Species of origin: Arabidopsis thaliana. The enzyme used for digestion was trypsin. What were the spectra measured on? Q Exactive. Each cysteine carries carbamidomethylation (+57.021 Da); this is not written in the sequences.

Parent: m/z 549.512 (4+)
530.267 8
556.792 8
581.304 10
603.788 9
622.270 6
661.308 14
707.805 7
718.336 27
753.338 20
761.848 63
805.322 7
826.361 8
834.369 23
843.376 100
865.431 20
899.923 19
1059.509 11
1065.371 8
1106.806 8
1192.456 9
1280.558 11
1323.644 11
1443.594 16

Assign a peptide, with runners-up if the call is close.
1. AIDPIYSNDFGHFHEAHPK (almost certain)

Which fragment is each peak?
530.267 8 y9(2+)
556.792 8 ?
581.304 10 y5
603.788 9 y10(2+)
622.270 6 ?
661.308 14 y11(2+)
707.805 7 ?
718.336 27 y12(2+)
753.338 20 y13-NH3(2+)
761.848 63 y13(2+)
805.322 7 ?
826.361 8 ?
834.369 23 y14-H2O(2+)
843.376 100 y14(2+)
865.431 20 y7
899.923 19 y15(2+)
1059.509 11 y9
1065.371 8 ?
1106.806 8 ?
1192.456 9 ?
1280.558 11 ?
1323.644 11 ?
1443.594 16 ?

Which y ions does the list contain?
y5, y7, y9, y10, y11, y12, y13, y14 and y15.